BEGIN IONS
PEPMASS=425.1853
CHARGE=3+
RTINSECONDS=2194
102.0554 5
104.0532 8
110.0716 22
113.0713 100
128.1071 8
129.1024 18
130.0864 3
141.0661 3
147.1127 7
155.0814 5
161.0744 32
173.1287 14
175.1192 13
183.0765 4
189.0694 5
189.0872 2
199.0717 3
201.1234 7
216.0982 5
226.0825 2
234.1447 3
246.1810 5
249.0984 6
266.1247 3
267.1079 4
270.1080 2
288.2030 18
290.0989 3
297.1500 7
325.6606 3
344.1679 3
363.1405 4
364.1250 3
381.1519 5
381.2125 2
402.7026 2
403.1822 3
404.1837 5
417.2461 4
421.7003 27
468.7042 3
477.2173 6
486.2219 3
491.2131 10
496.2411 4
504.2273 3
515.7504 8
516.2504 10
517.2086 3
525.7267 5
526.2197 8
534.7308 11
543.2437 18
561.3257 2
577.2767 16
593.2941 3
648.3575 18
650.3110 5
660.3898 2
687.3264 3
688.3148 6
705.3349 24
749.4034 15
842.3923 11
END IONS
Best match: GMNEHQC[+57.0215]ELR (high, 99%)
Modified residues: carbamidomethylation on C7
Molecular formula: C49H80N18O18S2
Calculated mass: 1272.5339 Da
Precursor mass error: +0.1 ppm
Bond coverage: 8 of 9
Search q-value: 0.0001
Observed mass: 1272.534 Da
Order not fixed by the main ion series: G1-M2
Fragment assignments:
- 102.0554: immonium E
- 104.0532: immonium M
- 110.0716: immonium H
- 161.0744: a2
- 175.1192: y1
- 189.0694: b2
- 288.2030: y2
- 344.1679: y5-H2O²⁺
- 363.1405: internal-NEH-H2O
- 381.1519: internal-NEH
- 417.2461: y3
- 421.7003: y6²⁺
- 477.2173: y7-H2O²⁺
- 486.2219: y7²⁺
- 534.7308: y8-NH3²⁺
- 543.2437: y8²⁺
- 577.2767: y4
- 687.3264: y5-H2O
- 688.3148: y5-NH3
- 705.3349: y5
- 842.3923: y6

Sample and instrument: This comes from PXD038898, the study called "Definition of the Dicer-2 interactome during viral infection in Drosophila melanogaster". The sample was prepared from Drosophila melanogaster. The study maps in vivo protein partners of Dicer-2 in adult fruit flies by anti-GFP immunoprecipitation and mass spectrometry. Dicer-2 null flies complemented with wild-type, helicase-mutant or RNase III-mutant GFP::Dicer-2 were compared with control lines (wild-type and GFP-expressing) after mock (TRIS) or Drosophila C virus injection, in triplicate. The sample: material: whole adult flies; extract: anti-GFP immunoprecipitate. enzyme=trypsin. Spectrometer: Q Exactive.